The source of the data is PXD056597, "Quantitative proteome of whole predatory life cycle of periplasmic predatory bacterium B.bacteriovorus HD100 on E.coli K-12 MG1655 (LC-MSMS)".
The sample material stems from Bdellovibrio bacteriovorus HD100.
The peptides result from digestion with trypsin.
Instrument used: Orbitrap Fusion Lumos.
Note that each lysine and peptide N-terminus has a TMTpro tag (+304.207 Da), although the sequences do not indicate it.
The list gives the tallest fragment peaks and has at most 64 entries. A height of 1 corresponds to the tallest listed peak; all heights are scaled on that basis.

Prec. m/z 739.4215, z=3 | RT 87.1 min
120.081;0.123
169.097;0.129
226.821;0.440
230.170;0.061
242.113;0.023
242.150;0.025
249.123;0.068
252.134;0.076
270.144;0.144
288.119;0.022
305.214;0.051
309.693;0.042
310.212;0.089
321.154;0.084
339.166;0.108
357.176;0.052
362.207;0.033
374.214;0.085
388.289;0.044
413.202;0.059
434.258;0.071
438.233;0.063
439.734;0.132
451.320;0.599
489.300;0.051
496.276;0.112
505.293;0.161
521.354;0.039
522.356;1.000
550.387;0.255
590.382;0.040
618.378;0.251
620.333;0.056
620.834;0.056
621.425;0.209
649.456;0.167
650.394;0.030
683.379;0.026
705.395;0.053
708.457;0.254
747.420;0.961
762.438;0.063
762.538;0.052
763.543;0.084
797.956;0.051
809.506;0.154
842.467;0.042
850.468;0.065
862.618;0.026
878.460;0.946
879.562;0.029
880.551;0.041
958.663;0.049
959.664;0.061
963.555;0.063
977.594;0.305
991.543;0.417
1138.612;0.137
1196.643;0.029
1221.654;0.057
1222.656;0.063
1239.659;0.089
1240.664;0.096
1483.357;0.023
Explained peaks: 451.320 = y1 +K; 522.356 = y2 +A; 621.425 = y3 +V; 708.457 = y4 +S; 809.506 = y5 +T; 977.594 = y7 +PA; 489.300 = y7++; 434.258 = b1 +E; 505.293 = b2 +A; 618.378 = b3 +I; 747.420 = b4 +E; 878.460 = b5 +M; 991.543 = b6 +I; 1138.612 = b7 +F; 1239.659 = b8 +T; 1221.654 = b8-H2O; 590.382 = a3; 850.468 = a5; 963.555 = a6; 169.097 = internal PA; 249.123 = internal FT; 252.134 = internal TPA-H2O; 270.144 = internal TPA; 357.176 = internal PATS; 362.207 = internal IFT; 120.081 = immonium F; 305.214 = whole tag; 1222.656 = b8-H2O isotope; 1240.664 = b8 isotope
Call: EAIEMIFTPATSVAK
Match confidence: confident
Close rivals: n/a
Mods: only the fixed ones
Error: +0.3 ppm
Bonds covered: 13 of 14
From protein: Methyltransferase (Bd0383, Q6MQS7)
Organism: Bdellovibrio bacteriovorus
Precursor neutral mass: 2215.243 Da
Residues the ladder does not order: P9-A10